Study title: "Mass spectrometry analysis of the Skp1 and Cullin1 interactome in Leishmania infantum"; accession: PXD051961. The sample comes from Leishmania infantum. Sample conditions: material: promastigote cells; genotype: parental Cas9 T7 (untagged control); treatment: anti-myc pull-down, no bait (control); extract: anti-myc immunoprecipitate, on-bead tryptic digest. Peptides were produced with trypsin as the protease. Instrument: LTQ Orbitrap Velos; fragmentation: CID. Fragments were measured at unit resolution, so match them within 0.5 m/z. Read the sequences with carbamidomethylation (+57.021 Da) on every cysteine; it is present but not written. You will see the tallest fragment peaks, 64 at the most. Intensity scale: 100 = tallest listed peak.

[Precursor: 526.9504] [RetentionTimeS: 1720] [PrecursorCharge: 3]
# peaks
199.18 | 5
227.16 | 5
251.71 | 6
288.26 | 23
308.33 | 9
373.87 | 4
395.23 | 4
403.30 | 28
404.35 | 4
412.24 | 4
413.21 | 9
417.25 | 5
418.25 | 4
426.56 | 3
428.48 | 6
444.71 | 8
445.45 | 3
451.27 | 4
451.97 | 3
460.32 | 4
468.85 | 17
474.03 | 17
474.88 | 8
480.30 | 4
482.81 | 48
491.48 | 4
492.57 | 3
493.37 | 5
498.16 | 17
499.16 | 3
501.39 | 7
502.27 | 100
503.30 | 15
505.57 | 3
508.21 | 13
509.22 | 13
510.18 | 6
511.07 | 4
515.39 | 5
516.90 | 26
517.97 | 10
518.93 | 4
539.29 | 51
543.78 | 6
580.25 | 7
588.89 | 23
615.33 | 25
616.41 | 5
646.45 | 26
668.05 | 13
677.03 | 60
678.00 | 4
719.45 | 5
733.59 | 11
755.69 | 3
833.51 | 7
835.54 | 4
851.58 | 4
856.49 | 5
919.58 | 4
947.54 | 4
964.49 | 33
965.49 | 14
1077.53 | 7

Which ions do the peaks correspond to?
199.18: a2; 227.16: b2; 251.71: y4^2; 288.26: y2; 308.33: y5^2; 373.87: y6^2; 403.30: y3; 404.35: y3 13C; 417.25: b7^2; 474.03: b8-H2O^2; 482.81: b8^2; 493.37: b4; 502.27: y4; 503.30: y4 13C; 539.29: b9^2; 543.78: y9^2; 588.89: b10^2; 615.33: y5; 616.41: y5 13C; 646.45: b11^2; 668.05: y11-H2O^2; 677.03: y11^2; 719.45: b6; 733.59: y12^2; 833.51: b7; 964.49: b8; 965.49: b8 13C; 1077.53: b9

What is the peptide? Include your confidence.
1. LLEHPENMLVDLR (99%)

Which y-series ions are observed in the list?
y2, y3, y4, y5, y6, y9, y11 and y12.

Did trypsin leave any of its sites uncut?
There are none.